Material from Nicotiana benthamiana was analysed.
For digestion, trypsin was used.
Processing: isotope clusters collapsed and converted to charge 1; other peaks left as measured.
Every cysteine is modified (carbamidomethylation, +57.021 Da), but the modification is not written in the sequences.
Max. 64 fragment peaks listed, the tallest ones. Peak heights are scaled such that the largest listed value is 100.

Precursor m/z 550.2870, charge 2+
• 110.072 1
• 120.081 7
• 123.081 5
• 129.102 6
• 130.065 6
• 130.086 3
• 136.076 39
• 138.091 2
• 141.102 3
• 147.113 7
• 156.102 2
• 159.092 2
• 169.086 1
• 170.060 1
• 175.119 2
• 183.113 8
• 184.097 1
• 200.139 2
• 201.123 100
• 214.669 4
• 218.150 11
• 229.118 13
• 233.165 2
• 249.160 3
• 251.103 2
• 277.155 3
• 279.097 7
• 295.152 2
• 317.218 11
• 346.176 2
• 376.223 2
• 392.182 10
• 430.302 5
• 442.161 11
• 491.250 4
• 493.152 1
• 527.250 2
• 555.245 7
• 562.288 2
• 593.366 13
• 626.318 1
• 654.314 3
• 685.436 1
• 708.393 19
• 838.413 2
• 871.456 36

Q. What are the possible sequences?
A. N[+0.9840]LYDYLVAK [confident]

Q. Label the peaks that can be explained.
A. 147.113 y1, 218.150 y2, 317.218 y3, 430.302 y4, 593.366 y5, 708.393 y6, 871.456 y7, 229.118 b2, 392.182 b3, 129.102 y1-H2O, 130.086 y1-NH3, 200.139 y2-H2O, 201.123 a2, 249.160 internal LY-CO, 251.103 internal YD-CO, 277.155 internal LY, 279.097 internal YD, 376.223 internal YLV, 442.161 internal YDY, 491.250 internal DYLV, 555.245 internal LYDY, 136.076 immonium Y